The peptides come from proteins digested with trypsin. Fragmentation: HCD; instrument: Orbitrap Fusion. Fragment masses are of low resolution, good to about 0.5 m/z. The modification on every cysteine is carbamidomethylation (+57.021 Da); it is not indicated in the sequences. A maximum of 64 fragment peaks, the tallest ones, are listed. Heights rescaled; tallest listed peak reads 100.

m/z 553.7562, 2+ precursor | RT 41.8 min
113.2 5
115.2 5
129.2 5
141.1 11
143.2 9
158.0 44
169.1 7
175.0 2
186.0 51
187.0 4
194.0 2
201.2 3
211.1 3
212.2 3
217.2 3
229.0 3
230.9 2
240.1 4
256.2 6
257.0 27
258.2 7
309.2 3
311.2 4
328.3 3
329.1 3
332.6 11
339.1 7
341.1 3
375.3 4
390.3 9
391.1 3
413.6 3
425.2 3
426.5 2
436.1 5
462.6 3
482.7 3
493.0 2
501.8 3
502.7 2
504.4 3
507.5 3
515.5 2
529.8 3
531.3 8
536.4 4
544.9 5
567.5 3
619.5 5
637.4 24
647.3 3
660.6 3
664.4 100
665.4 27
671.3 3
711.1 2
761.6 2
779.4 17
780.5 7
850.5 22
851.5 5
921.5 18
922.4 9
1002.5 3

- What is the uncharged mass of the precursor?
  In daltons, 1105.498, from (m/z − 1.00728) × 2.

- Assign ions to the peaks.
  - y1, 175.0
- y4, 436.1
- y6, 664.4
- y6++, 332.6
- y7, 779.4
- y7++, 390.3
- y8, 850.5
- y9, 921.5
- b2, 186.0
- b3, 257.0
- b4, 328.3
- b7, 671.3
- y6-NH3, 647.3
- b2-NH3, 169.1
- b3-NH3, 240.1
- b4-NH3, 311.2
- b5-H2O, 425.2
- a2, 158.0
- a3, 229.0
- y6 13C, 665.4
- y7 13C, 780.5
- y8 13C, 851.5
- y9 13C, 922.4

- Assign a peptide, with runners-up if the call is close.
  NAAADPMGFGR (0.99)

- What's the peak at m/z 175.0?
  The annotation at m/z 175.0 is y1, which stands for the last residue (R), charge 1+.

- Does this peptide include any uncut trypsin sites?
  No missed sites.

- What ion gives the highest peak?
  The peak at m/z 664.4 is y6: the last 6 residues (PMGFGR), charge 1+.

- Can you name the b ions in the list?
  b2, b3, b4 and b7.